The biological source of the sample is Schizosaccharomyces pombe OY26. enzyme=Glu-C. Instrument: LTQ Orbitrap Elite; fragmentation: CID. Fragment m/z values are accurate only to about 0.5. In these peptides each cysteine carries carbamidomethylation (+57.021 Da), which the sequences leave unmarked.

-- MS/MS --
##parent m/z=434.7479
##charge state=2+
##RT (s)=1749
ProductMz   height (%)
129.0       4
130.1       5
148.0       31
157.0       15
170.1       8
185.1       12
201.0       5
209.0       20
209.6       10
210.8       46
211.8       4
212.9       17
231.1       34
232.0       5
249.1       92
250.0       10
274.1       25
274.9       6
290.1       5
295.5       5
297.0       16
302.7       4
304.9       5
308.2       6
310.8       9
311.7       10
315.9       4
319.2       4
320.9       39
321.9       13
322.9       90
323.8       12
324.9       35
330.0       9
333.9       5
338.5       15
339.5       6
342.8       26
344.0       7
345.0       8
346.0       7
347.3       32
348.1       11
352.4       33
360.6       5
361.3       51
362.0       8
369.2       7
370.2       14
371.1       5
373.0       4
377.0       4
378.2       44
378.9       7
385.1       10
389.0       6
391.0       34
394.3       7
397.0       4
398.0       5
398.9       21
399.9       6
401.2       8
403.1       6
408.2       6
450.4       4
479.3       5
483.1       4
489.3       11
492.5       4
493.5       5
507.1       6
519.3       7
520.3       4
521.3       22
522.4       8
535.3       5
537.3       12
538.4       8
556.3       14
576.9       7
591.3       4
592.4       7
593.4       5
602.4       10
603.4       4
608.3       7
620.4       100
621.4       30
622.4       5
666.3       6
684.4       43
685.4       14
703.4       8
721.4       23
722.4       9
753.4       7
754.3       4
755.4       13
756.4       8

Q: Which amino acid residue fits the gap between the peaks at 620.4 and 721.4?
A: The peaks are 101.0 apart, matching threonine (T) with residue mass 101.0.

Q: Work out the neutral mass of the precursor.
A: 867.481 Da, calculated as (m/z − 1.00728) × 2.

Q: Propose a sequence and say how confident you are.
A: LAKHAVTE
Confidence: 0.99
Not ruled out: none close

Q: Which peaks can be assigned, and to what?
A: {"148.0": "y1", "249.1": "y2", "556.3": "y5", "684.4": "y6", "342.8": "y6²⁺", "755.4": "y7", "378.2": "y7²⁺", "185.1": "b2", "521.3": "b5", "620.4": "b6", "310.8": "b6²⁺", "721.4": "b7", "361.3": "b7²⁺", "401.2": "y4-H2O", "666.3": "y6-H2O", "602.4": "b6-H2O", "703.4": "b7-H2O", "157.0": "a2", "522.4": "b5 13C", "621.4": "b6 13C", "685.4": "y6 13C", "722.4": "b7 13C", "756.4": "y7 13C"}

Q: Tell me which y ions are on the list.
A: y1, y2, y5, y6 and y7.

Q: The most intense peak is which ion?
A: That's b6 at m/z 620.4, in other words the first 6 residues (LAKHAV), charge 1+.

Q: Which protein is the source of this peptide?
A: Histone H2B-alpha (htb1, P04913), residues 106 to 113.